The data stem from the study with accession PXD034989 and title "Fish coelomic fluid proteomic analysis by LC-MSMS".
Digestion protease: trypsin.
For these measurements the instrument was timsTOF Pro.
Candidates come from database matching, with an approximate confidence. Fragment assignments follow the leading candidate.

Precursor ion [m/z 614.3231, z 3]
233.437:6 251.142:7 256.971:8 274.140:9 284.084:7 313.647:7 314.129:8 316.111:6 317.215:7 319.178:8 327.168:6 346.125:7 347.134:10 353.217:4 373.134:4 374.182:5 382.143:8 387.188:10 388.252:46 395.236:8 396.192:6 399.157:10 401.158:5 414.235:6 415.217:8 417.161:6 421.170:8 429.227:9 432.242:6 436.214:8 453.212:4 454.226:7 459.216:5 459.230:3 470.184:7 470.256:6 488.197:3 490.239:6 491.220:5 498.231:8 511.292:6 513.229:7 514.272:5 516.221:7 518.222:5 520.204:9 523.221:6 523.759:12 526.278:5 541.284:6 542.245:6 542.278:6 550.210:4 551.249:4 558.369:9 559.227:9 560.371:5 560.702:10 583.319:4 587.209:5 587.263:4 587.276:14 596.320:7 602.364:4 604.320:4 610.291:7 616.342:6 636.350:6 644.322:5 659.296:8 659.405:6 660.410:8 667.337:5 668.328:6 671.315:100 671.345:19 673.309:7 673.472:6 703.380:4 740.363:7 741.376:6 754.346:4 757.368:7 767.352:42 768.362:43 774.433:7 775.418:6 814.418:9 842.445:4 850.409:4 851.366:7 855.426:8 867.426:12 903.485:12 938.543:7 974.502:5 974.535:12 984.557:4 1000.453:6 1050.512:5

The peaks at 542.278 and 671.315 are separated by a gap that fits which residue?
That is a gap of 129.037, so it matches glutamate (E) (residue mass 129.043).

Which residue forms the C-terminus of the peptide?
Lysine, symbol K.

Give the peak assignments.
317.215	y3
388.252	y4
558.369	y6
659.405	y7
774.433	y8
903.485	y9
974.502	y10
542.278	b4
671.315	b5
768.362	b6
867.426	b7
855.426	y16-18^2
850.409	b7-17
754.346	b14-17^2
514.272	a4
740.363	a6
316.111	AED internal
346.125	EDT internal
387.188	DTAV internal
417.161	AEDT internal
421.170	YQE internal
454.226	QEPV internal
518.222	YQEP internal

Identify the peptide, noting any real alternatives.
IHYQEPVAEDTAVAVAK 0.99